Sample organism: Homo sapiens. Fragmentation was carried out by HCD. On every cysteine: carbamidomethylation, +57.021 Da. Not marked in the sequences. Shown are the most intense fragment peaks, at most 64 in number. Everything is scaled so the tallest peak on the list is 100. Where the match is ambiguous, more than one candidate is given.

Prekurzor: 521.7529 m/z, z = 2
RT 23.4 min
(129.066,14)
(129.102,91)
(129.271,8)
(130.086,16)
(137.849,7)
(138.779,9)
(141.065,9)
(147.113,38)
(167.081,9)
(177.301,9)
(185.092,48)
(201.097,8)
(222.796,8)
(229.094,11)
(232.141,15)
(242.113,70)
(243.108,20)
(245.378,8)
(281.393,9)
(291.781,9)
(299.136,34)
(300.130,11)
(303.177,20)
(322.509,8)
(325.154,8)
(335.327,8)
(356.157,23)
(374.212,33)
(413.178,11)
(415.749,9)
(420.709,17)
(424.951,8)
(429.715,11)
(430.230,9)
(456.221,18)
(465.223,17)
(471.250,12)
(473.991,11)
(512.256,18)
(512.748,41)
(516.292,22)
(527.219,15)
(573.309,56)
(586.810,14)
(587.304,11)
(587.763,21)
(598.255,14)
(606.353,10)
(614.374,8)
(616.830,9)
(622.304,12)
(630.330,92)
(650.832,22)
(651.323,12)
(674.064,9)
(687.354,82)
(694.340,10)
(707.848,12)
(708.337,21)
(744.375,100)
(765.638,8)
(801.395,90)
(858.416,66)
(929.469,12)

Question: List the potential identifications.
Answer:
* (ac)-AAGGGGGGAAAAGR 99%

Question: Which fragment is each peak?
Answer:
| m/z | ion |
|---|---|
| 232.141 | y2+ |
| 303.177 | y3+ |
| 374.212 | y4+ |
| 516.292 | y6+ |
| 573.309 | y7+ |
| 630.330 | y8+ |
| 687.354 | y9+ |
| 744.375 | y10+ |
| 801.395 | y11+ |
| 858.416 | y12+ |
| 429.715 | y12++ |
| 929.469 | y13+ |
| 465.223 | y13++ |
| 185.092 | b2+ |
| 242.113 | b3+ |
| 299.136 | b4+ |
| 356.157 | b5+ |
| 413.178 | b6+ |
| 527.219 | b8+ |
| 598.255 | b9+ |
| 167.081 | b2-H2O+ |
| 512.748 | prec-H2O++ |
| 129.066 | int. AG |
| 229.094 | int. GGGG |
| 243.108 | int. AGGG |

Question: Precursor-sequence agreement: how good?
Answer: Calc. m/z 521.7549, error -3.8 ppm.

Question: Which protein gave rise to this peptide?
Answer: Ras-related protein Rab-21 (RAB21, Q9UL25), residues 3 to 16.

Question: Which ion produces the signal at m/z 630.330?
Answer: m/z 630.330 is y8+: the last 8 residues (GGAAAAGR), charge 1+.